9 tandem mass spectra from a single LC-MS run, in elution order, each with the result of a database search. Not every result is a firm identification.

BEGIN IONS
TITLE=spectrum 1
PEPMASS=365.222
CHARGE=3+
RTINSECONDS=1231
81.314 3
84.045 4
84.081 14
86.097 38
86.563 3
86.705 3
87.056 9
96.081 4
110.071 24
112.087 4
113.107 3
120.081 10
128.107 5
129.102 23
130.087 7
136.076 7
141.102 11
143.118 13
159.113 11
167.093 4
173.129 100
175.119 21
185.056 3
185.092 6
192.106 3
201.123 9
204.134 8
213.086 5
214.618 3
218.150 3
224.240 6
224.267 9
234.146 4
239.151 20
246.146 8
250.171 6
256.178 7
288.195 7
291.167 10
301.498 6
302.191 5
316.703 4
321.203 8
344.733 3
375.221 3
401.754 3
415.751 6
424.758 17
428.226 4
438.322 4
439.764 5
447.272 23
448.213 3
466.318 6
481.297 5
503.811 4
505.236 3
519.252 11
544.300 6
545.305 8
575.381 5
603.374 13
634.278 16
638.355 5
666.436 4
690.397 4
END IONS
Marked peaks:
| m/z | ion |
|---|---|
| 234.146 | y2 |
| 428.226 | y3 |
| 214.618 | y3++ |
| 638.355 | y5 |
| 447.272 | y7++ |
| 503.811 | y8++ |
| 201.123 | b2 |
| 666.436 | b6 |
| 129.102 | y1-H2O |
| 130.087 | y1-NH3 |
| 173.129 | a2 |
| 466.318 | int. LVRP |
| 84.081 | immonium K-NH3 |
| 86.097 | immonium L/I |
| 110.071 | immonium H |
| 112.087 | immonium R-NH3 |
ID: SLVRPLH[+57.0215]SK - 50%

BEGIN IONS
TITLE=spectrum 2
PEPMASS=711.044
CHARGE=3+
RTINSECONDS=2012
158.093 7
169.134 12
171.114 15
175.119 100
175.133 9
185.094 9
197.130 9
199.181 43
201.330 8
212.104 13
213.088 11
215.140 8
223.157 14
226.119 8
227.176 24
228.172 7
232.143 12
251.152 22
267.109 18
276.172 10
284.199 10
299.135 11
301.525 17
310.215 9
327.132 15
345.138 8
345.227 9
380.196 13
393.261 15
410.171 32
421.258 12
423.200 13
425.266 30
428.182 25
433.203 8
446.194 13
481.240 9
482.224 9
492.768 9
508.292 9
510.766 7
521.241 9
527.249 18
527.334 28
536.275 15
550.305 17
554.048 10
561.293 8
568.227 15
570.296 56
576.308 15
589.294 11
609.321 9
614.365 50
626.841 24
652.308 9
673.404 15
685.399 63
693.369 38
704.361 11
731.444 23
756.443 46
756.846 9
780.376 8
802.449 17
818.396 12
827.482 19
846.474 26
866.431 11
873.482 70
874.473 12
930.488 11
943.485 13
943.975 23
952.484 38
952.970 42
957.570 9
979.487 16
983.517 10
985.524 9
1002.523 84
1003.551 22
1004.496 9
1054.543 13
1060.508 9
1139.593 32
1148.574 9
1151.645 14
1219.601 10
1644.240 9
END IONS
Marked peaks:
| m/z | ion |
|---|---|
| 175.119 | y1 |
| 527.334 | y5 |
| 614.365 | y6 |
| 685.399 | y7 |
| 756.443 | y8 |
| 827.482 | y9 |
| 985.524 | y11 |
| 866.431 | y18++ |
| 952.484 | y20++ |
| 227.176 | b2 |
| 158.093 | y1-NH3 |
| 943.485 | y20-H2O++ |
| 943.975 | y20-NH3++ |
| 310.215 | b3-H2O |
| 199.181 | a2 |
ID: ILTAGSRTDETGTAAASPLAAR isolated at M+1 - 90%
Bond coverage: 9 of 21

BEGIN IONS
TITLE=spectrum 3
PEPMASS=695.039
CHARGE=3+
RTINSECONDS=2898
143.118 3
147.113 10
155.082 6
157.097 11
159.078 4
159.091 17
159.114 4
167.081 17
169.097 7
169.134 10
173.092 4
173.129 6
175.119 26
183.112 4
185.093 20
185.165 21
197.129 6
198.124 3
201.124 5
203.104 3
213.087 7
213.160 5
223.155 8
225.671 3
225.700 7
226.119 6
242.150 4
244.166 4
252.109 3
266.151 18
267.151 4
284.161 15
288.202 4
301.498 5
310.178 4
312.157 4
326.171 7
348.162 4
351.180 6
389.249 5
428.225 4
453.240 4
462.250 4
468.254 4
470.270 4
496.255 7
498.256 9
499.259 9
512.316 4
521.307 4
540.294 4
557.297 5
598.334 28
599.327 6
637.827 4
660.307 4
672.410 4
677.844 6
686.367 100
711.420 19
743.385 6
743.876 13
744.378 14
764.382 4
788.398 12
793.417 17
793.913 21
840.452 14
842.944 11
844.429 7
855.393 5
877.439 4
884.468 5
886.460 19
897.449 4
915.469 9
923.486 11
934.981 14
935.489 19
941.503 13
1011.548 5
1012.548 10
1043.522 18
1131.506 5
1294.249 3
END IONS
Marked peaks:
| m/z | ion |
|---|---|
| 147.113 | y1 |
| 470.270 | y4 |
| 557.297 | y5 |
| 743.385 | y6 |
| 844.429 | y7 |
| 915.469 | y8 |
| 1043.522 | y10 |
| 935.489 | y18++ |
| 428.225 | b3 |
| 499.259 | b4 |
| 598.334 | b5 |
| 711.420 | b6 |
| 840.452 | b7 |
| 941.503 | b8 |
| 453.240 | y4-NH3 |
| 897.449 | y8-H2O |
| 677.844 | y13-H2O++ |
| 877.439 | y17-NH3++ |
| 923.486 | b8-H2O |
| 462.250 | b8-H2O++ |
| 540.294 | b10-H2O++ |
| 159.091 | immonium W |
ID: [+57.0215]-RVDAVIETVGAATWSHSVK - 85%
Bond coverage: 14 of 18
Protein match: Zinc-binding dehydrogenase (OGH68_24640, A0ABY6IEG9)
Location: 212-230

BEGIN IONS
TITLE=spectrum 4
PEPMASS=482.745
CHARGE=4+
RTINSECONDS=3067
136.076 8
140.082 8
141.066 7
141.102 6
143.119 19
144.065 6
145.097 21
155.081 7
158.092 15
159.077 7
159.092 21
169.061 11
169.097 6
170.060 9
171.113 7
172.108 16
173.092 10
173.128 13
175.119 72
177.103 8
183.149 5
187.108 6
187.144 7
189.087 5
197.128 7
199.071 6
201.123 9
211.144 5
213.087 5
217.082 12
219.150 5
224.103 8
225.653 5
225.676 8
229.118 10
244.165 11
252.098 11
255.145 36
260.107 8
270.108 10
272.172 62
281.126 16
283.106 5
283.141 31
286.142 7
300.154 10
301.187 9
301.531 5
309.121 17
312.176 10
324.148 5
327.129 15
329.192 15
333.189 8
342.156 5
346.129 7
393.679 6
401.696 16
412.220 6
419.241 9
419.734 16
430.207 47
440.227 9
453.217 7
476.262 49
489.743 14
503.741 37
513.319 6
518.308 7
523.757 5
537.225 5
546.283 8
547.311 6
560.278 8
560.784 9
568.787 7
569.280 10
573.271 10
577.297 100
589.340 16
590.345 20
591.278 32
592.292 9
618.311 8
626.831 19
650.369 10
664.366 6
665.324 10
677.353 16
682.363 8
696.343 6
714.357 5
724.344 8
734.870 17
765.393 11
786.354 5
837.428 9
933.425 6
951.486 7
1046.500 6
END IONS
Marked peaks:
| m/z | ion |
|---|---|
| 175.119 | y1 |
| 312.176 | y2 |
| 569.280 | y4 |
| 682.363 | y5 |
| 419.734 | y6++ |
| 577.297 | y8++ |
| 626.831 | y9++ |
| 677.353 | y10++ |
| 734.870 | y11++ |
| 158.092 | y1-NH3 |
| 568.787 | y8-NH3++ |
| 169.061 | b2-H2O |
| 270.108 | b3-H2O |
| 327.129 | b4-H2O |
| 159.077 | a2 |
| 286.142 | int. GLD |
| 159.092 | immonium W |
ID: EGTGLDTVWERLEQHR isolated at M+2 - 99%
Bond coverage: 9 of 15

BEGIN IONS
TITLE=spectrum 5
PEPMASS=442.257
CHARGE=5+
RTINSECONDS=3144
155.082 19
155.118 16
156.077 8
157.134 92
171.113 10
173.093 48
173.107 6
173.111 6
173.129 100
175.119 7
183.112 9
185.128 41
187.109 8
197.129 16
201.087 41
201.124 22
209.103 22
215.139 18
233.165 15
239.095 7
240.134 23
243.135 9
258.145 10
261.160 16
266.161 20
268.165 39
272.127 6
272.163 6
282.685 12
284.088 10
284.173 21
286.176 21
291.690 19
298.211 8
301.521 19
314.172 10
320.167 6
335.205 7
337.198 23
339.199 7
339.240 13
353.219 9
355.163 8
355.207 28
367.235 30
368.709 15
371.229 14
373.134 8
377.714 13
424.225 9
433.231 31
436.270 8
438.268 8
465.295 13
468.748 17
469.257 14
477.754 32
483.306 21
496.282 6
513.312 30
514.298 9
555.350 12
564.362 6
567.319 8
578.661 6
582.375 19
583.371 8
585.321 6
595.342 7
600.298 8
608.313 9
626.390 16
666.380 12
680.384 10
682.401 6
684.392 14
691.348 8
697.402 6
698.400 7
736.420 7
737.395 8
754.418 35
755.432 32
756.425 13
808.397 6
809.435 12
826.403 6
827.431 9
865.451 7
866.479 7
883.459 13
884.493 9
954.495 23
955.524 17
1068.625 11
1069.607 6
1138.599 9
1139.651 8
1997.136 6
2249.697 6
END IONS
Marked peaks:
| m/z | ion |
|---|---|
| 284.173 | y2 |
| 355.207 | y3 |
| 483.306 | y4 |
| 582.375 | y5 |
| 291.690 | y5++ |
| 697.402 | y6 |
| 754.418 | y7 |
| 377.714 | y7++ |
| 883.459 | y8 |
| 954.495 | y9 |
| 477.754 | y9++ |
| 1138.599 | y11 |
| 185.128 | b2 |
| 286.176 | b3 |
| 585.321 | b6 |
| 698.400 | b7 |
| 1068.625 | b10 |
| 1139.651 | b11 |
| 755.432 | b15++ |
| 266.161 | y2-H2O |
| 337.198 | y3-H2O |
| 465.295 | y4-H2O |
| 736.420 | y7-H2O |
| 737.395 | y7-NH3 |
| 368.709 | y7-H2O++ |
| 865.451 | y8-H2O |
| 433.231 | y8-H2O++ |
| 468.748 | y9-H2O++ |
| 268.165 | b3-H2O |
| 367.235 | b4-H2O |
| 438.268 | b5-H2O |
| 567.319 | b6-H2O |
| 680.384 | b7-H2O |
| 809.435 | b8-H2O |
| 157.134 | a2 |
| 171.113 | int. VA |
| 173.093 | int. AE-CO |
| 173.129 | int. TV-CO |
| 183.112 | int. TV-H2O |
| 197.129 | int. LT-H2O |
| 201.087 | int. AE |
| 201.124 | int. TV |
| 209.103 | int. AH |
| 215.139 | int. LT |
| 240.134 | int. EK-H2O |
| 243.135 | int. EL |
| 258.145 | int. EK |
| 272.163 | int. TVA |
| 298.211 | int. LAI |
| 314.172 | int. AEL |
| 353.219 | int. LEK-H2O |
| 371.229 | int. LEK |
| 373.134 | int. AEGD |
ID: ALTVAELEKLAIAEGDVKAHK isolated at M+1 - 99%
Bond coverage: 14 of 20

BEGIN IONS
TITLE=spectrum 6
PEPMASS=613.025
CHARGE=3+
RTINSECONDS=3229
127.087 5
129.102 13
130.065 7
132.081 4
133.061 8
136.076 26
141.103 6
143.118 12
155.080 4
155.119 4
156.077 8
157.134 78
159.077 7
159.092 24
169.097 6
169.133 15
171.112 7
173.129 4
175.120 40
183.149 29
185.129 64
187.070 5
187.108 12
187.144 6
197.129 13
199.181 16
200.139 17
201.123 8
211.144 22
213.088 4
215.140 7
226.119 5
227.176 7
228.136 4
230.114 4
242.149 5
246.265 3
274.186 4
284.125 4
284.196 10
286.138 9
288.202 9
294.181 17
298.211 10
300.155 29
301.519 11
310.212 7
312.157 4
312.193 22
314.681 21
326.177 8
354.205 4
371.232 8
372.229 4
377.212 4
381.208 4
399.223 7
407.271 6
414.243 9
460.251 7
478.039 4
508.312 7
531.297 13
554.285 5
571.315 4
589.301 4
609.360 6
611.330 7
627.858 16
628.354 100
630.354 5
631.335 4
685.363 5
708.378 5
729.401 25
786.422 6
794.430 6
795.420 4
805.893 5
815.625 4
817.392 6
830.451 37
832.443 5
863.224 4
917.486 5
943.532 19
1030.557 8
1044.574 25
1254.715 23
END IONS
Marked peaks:
| m/z | ion |
|---|---|
| 175.120 | y1 |
| 531.297 | y5 |
| 628.354 | y6 |
| 314.681 | y6++ |
| 729.401 | y7 |
| 830.451 | y8 |
| 943.532 | y9 |
| 1044.574 | y10 |
| 1254.715 | y12 |
| 627.858 | y12++ |
| 185.129 | b2 |
| 298.211 | b3 |
| 611.330 | y6-NH3 |
| 157.134 | a2 |
| 127.087 | int. PG-CO |
| 155.080 | int. PG |
| 159.077 | int. AD-CO |
| 169.133 | int. VP-CO |
| 183.149 | int. PL-CO |
| 187.070 | int. AD |
| 187.144 | int. LT-CO |
| 197.129 | int. VP |
| 199.181 | int. LL-CO |
| 211.144 | int. PL |
| 215.140 | int. LT |
| 227.176 | int. LL |
| 286.138 | int. ADV |
| 294.181 | int. PLT-H2O |
| 300.155 | int. LAD |
| 310.212 | int. VPL |
| 312.157 | int. DVP |
| 312.193 | int. PLT |
| 399.223 | int. LADV |
ID: ALLADVPLTLTTPGGGK[+57.0215]R - 70%

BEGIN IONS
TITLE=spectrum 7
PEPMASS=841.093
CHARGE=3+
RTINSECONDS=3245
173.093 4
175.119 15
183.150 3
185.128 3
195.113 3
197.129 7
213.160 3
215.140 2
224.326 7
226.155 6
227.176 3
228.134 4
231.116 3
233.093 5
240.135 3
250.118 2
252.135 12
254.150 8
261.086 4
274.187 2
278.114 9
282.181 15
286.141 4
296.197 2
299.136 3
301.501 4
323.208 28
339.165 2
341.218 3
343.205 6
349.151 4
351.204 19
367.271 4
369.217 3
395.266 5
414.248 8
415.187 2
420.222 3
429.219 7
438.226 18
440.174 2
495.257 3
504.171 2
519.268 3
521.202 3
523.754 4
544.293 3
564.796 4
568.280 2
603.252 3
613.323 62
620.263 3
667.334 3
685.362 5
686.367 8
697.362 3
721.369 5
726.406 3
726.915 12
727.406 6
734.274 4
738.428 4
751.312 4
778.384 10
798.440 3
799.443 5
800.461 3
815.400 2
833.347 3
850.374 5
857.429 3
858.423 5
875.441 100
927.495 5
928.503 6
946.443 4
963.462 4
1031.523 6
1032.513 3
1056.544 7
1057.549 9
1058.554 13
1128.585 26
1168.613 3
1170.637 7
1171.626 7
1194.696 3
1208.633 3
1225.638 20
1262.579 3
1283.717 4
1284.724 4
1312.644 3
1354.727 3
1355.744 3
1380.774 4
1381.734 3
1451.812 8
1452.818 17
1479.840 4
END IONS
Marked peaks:
| m/z | ion |
|---|---|
| 175.119 | y1 |
| 274.187 | y2 |
| 519.268 | y4 |
| 721.369 | y6 |
| 778.384 | y7 |
| 875.441 | y8 |
| 438.226 | y8++ |
| 1031.523 | y10 |
| 1128.585 | y11 |
| 564.796 | y11++ |
| 1225.638 | y12 |
| 613.323 | y12++ |
| 685.362 | y14++ |
| 278.114 | b2 |
| 349.151 | b3 |
| 521.202 | b5 |
| 620.263 | b6 |
| 751.312 | b7 |
| 857.429 | y8-H2O |
| 858.423 | y8-NH3 |
| 429.219 | y8-H2O++ |
| 1208.633 | y12-NH3 |
| 261.086 | b2-NH3 |
| 504.171 | b5-NH3 |
| 603.252 | b6-NH3 |
| 734.274 | b7-NH3 |
| 250.118 | a2 |
| 173.093 | int. TA |
| 195.113 | int. PP |
| 197.129 | int. VP |
| 215.140 | int. IT |
| 227.176 | int. II |
| 231.116 | int. VM |
| 252.135 | int. PPG |
| 254.150 | int. PGV |
| 339.165 | int. GSPP |
| 351.204 | int. PPGV |
ID: YNAGDVMIITAGSPPGVPGTTNMVR isolated at M+3 - 99%
Bond coverage: 15 of 24
Protein match: Pyruvate kinase (pyk, A0ABY6IF33)
Location: 442-466

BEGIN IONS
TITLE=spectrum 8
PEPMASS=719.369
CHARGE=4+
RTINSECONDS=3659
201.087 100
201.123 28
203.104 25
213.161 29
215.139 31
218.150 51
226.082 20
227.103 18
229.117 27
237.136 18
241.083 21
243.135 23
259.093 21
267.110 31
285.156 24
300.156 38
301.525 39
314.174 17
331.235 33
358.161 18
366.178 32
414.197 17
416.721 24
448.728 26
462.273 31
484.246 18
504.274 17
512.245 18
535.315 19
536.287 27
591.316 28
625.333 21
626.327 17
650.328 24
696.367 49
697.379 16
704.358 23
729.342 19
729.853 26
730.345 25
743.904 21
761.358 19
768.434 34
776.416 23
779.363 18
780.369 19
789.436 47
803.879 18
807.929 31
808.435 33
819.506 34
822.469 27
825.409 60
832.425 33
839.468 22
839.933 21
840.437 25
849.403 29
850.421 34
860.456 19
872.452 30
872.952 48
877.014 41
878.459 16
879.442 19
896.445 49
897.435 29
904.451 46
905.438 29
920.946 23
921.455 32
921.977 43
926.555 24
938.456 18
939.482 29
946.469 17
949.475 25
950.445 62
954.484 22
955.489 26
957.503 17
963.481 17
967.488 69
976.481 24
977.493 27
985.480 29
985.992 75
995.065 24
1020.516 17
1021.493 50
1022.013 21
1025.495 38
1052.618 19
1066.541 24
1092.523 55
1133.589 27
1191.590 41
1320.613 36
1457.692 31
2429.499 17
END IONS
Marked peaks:
| m/z | ion |
|---|---|
| 536.287 | y4 |
| 832.425 | y7 |
| 416.721 | y7++ |
| 839.933 | y14++ |
| 904.451 | y15++ |
| 512.245 | b4 |
| 625.333 | b5 |
| 696.367 | b6 |
| 825.409 | b7 |
| 896.445 | b8 |
| 448.728 | b8++ |
| 967.488 | b9 |
| 484.246 | b9++ |
| 1066.541 | b10 |
| 985.992 | b17++ |
| 768.434 | y7-CH4SO |
| 839.468 | y8-CH4SO |
| 807.929 | y14-CH4SO++ |
| 872.452 | y15-CH4SO++ |
| 366.178 | b3-NH3 |
| 949.475 | b9-H2O |
| 950.445 | b9-NH3 |
| 977.493 | b17-NH3++ |
| 939.482 | a9 |
| 300.156 | int. AVE |
| 358.161 | int. VEE |
| 808.435 | y14-CH4SO++ 13C |
| 840.437 | y14++ 13C |
| 872.952 | y15-CH4SO++ 13C |
ID: ERPELAEAAVEEVLRYDAPAQM[+15.9949]ITR isolated at M+1 - 90%
Bond coverage: 11 of 24
Protein match: Putative cytochrome P450 (cyp0831, Q70AR7)
Location: 266-290

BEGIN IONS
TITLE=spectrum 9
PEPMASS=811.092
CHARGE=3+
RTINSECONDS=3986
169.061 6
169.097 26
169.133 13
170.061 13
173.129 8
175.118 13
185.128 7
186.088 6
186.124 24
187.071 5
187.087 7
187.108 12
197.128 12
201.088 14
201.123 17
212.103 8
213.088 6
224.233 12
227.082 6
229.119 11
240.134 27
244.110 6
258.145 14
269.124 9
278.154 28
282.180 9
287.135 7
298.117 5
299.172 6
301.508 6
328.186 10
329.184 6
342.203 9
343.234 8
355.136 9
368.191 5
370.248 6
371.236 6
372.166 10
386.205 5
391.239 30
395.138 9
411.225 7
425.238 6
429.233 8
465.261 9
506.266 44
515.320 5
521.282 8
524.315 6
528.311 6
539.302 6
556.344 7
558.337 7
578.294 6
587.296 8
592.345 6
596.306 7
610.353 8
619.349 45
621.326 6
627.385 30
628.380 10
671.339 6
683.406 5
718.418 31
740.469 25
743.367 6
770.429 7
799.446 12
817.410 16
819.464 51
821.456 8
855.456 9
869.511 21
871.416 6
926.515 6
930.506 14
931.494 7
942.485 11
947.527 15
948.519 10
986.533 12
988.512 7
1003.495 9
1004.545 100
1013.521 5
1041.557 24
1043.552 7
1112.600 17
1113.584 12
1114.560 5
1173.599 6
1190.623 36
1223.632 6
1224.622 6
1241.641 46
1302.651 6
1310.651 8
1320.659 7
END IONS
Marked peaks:
| m/z | ion |
|---|---|
| 278.154 | y2 |
| 391.239 | y3 |
| 506.266 | y4 |
| 619.349 | y5 |
| 718.418 | y6 |
| 819.464 | y7 |
| 947.527 | y8 |
| 1004.545 | y9 |
| 1190.623 | y10 |
| 187.108 | b2 |
| 258.145 | b3 |
| 556.344 | b5 |
| 627.385 | b6 |
| 740.469 | b7 |
| 869.511 | b8 |
| 1041.557 | b10 |
| 521.282 | b10++ |
| 1112.600 | b11 |
| 1241.641 | b12 |
| 621.326 | b12++ |
| 930.506 | y8-NH3 |
| 465.261 | y8-H2O++ |
| 986.533 | y9-H2O |
| 1173.599 | y10-NH3 |
| 587.296 | y10-NH3++ |
| 1302.651 | y11-NH3 |
| 1114.560 | y20-NH3++ |
| 169.097 | b2-H2O |
| 240.134 | b3-H2O |
| 610.353 | b6-NH3 |
| 1223.632 | b12-H2O |
| 1224.622 | b12-NH3 |
| 169.061 | int. EG-H2O |
| 173.129 | int. TV-CO |
| 185.128 | int. AL |
| 186.088 | int. GQ |
| 187.071 | int. EG |
| 201.088 | int. AE |
| 201.123 | int. TV |
| 229.119 | int. LD |
| 244.110 | int. WG |
| 269.124 | int. GQT-H2O |
| 287.135 | int. GQT |
| 328.186 | int. VLD |
| 329.184 | int. QTV |
| 342.203 | int. LDL |
| 370.248 | int. ALK[+57.0215] |
| 372.166 | int. WGQ |
| 386.205 | int. GQTV |
| 429.233 | int. TVLD |
ID: VSALK[+57.0215]ALEGDAEWGQTVLDLMK - 75%

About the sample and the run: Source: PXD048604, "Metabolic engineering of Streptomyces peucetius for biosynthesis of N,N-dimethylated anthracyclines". Material from Streptomyces peucetius subsp. caesius was analysed. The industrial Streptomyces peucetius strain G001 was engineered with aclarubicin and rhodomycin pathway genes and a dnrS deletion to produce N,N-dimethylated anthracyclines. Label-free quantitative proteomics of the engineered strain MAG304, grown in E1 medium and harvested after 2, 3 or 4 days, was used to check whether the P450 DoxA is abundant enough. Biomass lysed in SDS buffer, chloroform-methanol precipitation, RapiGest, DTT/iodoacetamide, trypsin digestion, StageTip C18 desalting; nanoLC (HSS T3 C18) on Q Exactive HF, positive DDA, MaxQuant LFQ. Digestion was done with trypsin. For these measurements the instrument was Q Exactive HF and fragmentation was done by HCD.